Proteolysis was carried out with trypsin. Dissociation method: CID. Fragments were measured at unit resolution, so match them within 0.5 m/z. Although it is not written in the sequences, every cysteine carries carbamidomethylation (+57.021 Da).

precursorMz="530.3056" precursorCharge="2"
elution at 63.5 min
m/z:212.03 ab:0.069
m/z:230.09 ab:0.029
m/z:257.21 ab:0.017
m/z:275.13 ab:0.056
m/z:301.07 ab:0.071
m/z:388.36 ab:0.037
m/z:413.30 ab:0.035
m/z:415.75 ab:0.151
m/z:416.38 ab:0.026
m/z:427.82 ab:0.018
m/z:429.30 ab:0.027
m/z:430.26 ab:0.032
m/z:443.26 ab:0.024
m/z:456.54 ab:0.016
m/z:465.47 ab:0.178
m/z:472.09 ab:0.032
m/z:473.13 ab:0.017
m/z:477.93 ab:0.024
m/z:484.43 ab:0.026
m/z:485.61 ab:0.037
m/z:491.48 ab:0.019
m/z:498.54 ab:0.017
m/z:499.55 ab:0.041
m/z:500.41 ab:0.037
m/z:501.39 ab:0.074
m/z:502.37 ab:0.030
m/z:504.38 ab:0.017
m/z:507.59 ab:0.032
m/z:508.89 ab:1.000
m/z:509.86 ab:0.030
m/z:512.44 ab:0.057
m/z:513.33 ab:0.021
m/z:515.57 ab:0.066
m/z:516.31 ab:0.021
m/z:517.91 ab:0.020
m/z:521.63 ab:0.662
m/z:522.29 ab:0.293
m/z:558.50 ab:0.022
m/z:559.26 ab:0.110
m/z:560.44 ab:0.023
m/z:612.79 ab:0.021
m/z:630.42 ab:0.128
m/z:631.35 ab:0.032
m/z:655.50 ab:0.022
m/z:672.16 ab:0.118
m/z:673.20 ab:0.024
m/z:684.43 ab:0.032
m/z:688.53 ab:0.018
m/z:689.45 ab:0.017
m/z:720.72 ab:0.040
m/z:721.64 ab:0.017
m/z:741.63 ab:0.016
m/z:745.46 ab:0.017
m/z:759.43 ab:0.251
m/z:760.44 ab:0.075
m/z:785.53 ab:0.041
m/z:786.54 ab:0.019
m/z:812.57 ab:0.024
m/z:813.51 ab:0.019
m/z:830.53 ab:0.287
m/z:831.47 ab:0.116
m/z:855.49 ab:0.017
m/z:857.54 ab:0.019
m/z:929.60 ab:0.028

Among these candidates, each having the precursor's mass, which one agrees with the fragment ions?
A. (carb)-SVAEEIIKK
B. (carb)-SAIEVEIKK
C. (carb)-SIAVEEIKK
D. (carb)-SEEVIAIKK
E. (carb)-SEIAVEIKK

A. Number of matched b and y ions: 15 for A, 8 for B, 7 for C, 7 for D and 6 for E.

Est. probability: 90%
Interpreted peaks:
- 212.03: b2-H2O+
- 230.09: b2+
- 275.13: y2+
- 301.07: b3+
- 388.36: y3+
- 415.75: y7++
- 430.26: b4+
- 465.47: y8++
- 484.43: y4-NH3+
- 501.39: y4+
- 502.37: y4+ iso1
- 521.63: precursor-H2O++
- 522.29: precursor-NH3++
- 559.26: b5+
- 560.44: b5+ iso1
- 630.42: y5+
- 631.35: y5+ iso1
- 672.16: b6+
- 673.20: b6+ iso1
- 759.43: y6+
- 760.44: y6+ iso1
- 785.53: b7+
- 786.54: b7+ iso1
- 812.57: y7-H2O+
- 830.53: y7+
- 831.47: y7+ iso1
- 929.60: y8+